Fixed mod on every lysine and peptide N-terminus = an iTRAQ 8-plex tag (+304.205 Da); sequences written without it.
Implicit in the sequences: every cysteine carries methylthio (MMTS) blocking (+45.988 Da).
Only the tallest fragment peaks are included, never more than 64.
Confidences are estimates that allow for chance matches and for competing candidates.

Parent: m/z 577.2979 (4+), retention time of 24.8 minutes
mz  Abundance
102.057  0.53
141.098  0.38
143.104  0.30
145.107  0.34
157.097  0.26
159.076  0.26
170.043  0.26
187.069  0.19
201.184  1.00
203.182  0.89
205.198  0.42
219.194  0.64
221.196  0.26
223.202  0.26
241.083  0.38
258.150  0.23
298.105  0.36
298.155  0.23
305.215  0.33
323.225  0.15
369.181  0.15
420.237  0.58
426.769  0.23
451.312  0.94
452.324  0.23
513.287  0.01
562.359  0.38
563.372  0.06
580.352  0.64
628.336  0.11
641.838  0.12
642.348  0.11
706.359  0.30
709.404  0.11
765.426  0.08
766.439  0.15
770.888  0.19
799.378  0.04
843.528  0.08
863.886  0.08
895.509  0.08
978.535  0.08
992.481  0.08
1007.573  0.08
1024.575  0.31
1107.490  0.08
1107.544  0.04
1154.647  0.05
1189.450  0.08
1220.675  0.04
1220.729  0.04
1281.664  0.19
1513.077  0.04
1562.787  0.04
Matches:
1. DKGDEEEEGEEK, very strong
Modifications: only the fixed ones; Molecular formula: C75[13C]21H156N23[15N]3O38; Calculated monoisotopic mass: 2305.1689 Da; Explained intensity: 30%; Bonds covered: 9 of 11; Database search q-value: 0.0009; From protein: Calnexin (CANX, P27824); Location: 536-547; Organism: Homo sapiens; Measured neutral mass: 2305.162 Da; Residues the ladder does not order: G3-D4
Ion assignments:
- y1, 451.312
- y2, 580.352
- b1, 420.237
- y2-H2O, 562.359
- b4, 1024.575
- b7^2, 706.359
- b2^2, 426.769
- b8^2, 770.888
- y4, 766.439
- b6^2, 641.838
- y3, 709.404
- b4-NH3, 1007.573
- b9^2, 799.378

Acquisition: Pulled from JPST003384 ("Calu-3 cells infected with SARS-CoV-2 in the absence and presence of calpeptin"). Sample: Homo sapiens. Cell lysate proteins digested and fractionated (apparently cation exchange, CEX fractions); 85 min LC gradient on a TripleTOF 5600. Conditions of this sample: strain: Calu-3; material: cells. The sample was digested using trypsin. Instrument of acquisition: TripleTOF 5600.